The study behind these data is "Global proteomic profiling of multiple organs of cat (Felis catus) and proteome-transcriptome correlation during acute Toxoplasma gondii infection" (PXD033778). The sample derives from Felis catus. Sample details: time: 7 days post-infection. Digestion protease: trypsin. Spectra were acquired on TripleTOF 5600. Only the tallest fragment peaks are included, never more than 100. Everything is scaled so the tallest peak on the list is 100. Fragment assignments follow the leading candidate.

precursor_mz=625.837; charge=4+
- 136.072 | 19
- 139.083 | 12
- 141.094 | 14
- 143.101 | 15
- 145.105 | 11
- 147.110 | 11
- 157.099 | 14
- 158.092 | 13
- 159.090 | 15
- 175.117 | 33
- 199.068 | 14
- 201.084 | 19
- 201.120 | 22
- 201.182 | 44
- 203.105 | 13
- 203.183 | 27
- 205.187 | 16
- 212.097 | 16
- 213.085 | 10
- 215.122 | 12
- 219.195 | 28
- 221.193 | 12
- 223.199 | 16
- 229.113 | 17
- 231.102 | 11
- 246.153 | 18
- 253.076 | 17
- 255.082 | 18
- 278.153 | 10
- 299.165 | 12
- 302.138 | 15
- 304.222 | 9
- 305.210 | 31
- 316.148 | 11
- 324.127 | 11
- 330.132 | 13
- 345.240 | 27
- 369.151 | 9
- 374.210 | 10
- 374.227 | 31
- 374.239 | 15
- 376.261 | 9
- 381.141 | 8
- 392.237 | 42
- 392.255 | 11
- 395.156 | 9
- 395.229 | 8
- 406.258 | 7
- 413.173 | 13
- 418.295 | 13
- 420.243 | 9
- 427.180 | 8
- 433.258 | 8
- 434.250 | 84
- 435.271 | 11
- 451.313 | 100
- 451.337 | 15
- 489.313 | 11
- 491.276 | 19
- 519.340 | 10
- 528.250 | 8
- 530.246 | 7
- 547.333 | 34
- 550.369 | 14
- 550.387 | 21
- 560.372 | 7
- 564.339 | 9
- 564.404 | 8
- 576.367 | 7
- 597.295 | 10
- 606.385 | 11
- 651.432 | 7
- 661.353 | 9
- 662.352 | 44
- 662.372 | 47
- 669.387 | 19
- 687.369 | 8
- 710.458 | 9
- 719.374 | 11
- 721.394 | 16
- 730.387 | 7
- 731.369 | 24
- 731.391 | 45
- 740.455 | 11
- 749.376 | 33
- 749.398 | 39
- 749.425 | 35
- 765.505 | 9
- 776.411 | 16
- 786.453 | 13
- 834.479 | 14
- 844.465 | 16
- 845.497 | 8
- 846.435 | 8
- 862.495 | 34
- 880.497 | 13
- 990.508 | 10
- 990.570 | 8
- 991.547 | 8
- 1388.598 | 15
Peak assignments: y1 (451.313) | b1 (434.250) | b3 (662.372) | b4-H2O (731.391) | b4 (749.398) | b2 (547.333) | b5 (862.495) | intact tag (305.210) | y2 (550.387) | b5-H2O (844.465) | y4-H2O++ (374.239) | a5 (834.479) | y5 (880.497) | LDS internal (316.148) | a2 (519.340) | a1 (406.258) | y3 (651.432)
Assignment: [+304.2054]-ELDSLQTEAESLDNTVK[+304.2054] [very strong, 99%]
Chemical formula: C92[13C]14H178N26[15N]2O40
Calculated mass: 2499.3166 Da
Cleavages seen: 9 of 16
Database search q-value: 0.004
From protein: Laminin subunit beta 1 (LAMB1, A0ABI7X5Y1)
Observed mass: 2499.319 Da
Residues whose order the peaks leave open: Q6-L12, D13-N14